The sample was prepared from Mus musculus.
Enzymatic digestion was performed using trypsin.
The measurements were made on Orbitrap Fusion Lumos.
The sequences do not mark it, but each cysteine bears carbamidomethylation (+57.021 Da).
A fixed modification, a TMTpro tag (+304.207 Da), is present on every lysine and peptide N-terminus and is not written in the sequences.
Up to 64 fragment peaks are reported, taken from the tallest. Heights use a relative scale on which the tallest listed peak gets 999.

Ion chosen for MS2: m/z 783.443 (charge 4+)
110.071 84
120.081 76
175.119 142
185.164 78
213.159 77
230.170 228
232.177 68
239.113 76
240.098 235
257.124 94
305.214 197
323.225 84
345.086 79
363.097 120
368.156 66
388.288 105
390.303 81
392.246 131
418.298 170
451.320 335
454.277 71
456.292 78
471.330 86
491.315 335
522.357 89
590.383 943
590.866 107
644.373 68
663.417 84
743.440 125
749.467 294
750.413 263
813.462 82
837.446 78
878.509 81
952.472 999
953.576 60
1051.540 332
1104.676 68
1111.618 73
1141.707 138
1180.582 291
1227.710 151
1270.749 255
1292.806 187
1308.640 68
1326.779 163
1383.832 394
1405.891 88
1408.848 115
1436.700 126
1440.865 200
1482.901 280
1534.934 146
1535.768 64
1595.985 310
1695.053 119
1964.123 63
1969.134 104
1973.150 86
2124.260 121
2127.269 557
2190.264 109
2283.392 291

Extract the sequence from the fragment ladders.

For precursor m/z 783.443 and charge 4+: neutral mass 3129.743 Da.

The y ions, taken from the C-terminus, build up from water plus a proton (19.018):
y1 451.320: +432.302 = K(+304.21)
y(n) 1141.707: +690.387 = a gap, left open
y(n) 1270.749: +129.042 = E
y(n) 1383.832: +113.083 = L/I
y(n) 1482.901: +99.069 = V
y(n) 1595.985: +113.084 = L/I
y(n) 1695.053: +99.068 = V
Delta (MH+ - last y): 1435.70 = a gap, left open

b series, read from the N-terminus, beginning at a proton (1.007):
b1 392.246: +391.239 = S with the terminal +304.21
b2 491.315: +99.069 = V
b3 590.383: +99.068 = V
b4 750.413: +160.030 = C(+57.02)
b5 837.446: +87.033 = S
b6 952.472: +115.026 = D
b7 1051.540: +99.068 = V
b8 1180.582: +129.042 = E
b9 1308.640: +128.058 = Q
b10 1436.700: +128.060 = Q
b11 1535.768: +99.068 = V

What the steps support is SVVCSDVEQQVLVLE<690.387>K; they leave the rest open. L = Leu or Ile.

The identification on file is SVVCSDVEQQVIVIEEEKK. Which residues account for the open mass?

The gap of 690.387 is EEK[TMTpro], calculated 690.387.
The whole peptide comes to 3129.741 Da, against 3129.743 measured.

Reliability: 99%
Marked peaks: 952.472 = b6, 590.383 = b3, 1383.832 = y6, 491.315 = b2, 451.320 = y1, 1051.540 = b7, 1595.985 = y8, 1180.582 = b8, 1482.901 = y7, 750.413 = b4, 1270.749 = y5, 305.214 = cleaved tag, 1141.707 = y4, 392.246 = b1, 1436.700 = b10, 363.097 = internal CSD, 1695.053 = y9, 257.124 = internal QQ, 345.086 = internal CSD-H2O, 837.446 = b5, 185.164 = internal VI-CO, 213.159 = internal VI, 1308.640 = b9, 1535.768 = b11